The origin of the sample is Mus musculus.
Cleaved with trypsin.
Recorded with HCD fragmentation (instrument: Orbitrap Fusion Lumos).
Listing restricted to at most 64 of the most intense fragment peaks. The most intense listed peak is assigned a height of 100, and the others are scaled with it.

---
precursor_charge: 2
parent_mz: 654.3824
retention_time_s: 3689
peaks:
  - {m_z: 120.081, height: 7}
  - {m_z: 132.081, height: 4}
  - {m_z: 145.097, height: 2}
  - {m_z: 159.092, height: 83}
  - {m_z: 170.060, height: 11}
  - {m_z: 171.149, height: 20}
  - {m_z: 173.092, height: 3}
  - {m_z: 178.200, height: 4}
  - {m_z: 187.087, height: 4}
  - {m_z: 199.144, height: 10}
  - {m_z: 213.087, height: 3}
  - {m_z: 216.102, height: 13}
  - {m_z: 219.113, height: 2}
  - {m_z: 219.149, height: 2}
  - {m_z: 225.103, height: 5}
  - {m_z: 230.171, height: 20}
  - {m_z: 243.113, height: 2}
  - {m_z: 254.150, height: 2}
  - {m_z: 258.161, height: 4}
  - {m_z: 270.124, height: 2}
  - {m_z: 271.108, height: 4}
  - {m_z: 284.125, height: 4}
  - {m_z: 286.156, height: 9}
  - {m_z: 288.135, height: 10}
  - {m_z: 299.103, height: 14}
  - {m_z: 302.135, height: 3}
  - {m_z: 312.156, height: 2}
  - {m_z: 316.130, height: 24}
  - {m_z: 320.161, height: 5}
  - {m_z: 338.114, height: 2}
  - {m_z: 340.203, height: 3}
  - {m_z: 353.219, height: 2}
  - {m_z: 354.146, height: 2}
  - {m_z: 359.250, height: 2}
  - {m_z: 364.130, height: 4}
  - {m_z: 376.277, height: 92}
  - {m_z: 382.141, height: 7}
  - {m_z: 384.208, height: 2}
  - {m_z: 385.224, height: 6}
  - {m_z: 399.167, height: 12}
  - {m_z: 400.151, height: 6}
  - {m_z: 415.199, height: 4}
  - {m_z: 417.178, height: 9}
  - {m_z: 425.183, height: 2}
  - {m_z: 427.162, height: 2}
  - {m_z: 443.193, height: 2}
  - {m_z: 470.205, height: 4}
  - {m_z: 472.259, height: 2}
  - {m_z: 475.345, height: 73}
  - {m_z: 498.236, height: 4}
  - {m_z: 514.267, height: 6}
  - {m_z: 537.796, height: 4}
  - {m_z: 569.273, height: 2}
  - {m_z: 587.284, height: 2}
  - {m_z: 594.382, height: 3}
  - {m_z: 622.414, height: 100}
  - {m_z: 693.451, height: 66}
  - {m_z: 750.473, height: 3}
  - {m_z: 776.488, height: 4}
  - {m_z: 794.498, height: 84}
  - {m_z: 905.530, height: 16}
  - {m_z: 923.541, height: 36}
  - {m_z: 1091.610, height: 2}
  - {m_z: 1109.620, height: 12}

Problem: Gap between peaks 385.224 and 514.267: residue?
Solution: The observed gap, 129.043, agrees with the residue mass of glutamate (E), 129.043.

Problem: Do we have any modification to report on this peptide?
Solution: Yes, a TMT 6/10/11-plex tag on K9.

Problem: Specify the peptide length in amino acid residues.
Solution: Residue count: 9.

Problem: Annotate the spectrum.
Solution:
- 376.277: y1 +K[+229.1629]
- 475.345: y2 +V
- 622.414: y3 +F
- 693.451: y4 +A
- 794.498: y5 +T
- 923.541: y6 +E
- 1109.620: y7 +W
- 199.144: b2 +VV
- 385.224: b3 +W
- 514.267: b4 +E
- 359.250: y1-NH3
- 776.488: y5-H2O
- 905.530: y6-H2O
- 1091.610: y7-H2O
- 171.149: a2
- 145.097: int. TA-CO
- 173.092: int. TA
- 219.113: int. AF
- 258.161: int. VW-CO
- 284.125: int. ETA-H2O
- 286.156: int. VW
- 288.135: int. WE-CO
- 302.135: int. ETA
- 316.130: int. WE
- 320.161: int. TAF
- 399.167: int. WET-H2O
- 415.199: int. VWE
- 417.178: int. WET
- 120.081: imm(F)
- 159.092: imm(W)
- 230.171: tag ion

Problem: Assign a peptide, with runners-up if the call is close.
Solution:
1. VVWETAFVK[+229.1629], near certain, 99%

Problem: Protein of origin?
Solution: Arylacetamide deacetylase (Aadac, Q99PG0), residues 32 to 40.